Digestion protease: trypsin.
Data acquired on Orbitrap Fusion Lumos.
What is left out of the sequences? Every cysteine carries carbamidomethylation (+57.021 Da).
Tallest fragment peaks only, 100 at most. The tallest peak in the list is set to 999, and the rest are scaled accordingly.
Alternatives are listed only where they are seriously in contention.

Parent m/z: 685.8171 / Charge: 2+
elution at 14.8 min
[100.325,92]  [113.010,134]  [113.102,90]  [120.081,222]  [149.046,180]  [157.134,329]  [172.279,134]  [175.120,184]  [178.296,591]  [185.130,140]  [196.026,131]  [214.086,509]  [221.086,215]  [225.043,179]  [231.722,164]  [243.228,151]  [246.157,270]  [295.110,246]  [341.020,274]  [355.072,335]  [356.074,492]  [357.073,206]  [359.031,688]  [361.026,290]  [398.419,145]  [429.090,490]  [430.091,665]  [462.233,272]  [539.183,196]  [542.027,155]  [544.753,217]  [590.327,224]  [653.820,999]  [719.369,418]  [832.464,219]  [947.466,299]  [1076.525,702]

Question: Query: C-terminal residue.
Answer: Arginine, i.e. R.

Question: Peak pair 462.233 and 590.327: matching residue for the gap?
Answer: Taking the difference yields 128.094, in agreement with lysine (K), residue mass 128.095.

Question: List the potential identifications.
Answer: {"FM(+15.99)EDIEKSEAR": 0.99}

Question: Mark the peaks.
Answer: 653.820 [p-CH4SO^2], 1076.525 [y9], 719.369 [y6], 462.233 [y4], 246.157 [y2], 295.110 [b2], 590.327 [y5], 120.081 [immonium F], 832.464 [y7], 539.183 [b4], 175.120 [y1]

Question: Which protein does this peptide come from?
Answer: Endoribonuclease Dicer (DICER1, Q9UPY3), residues 896 to 906.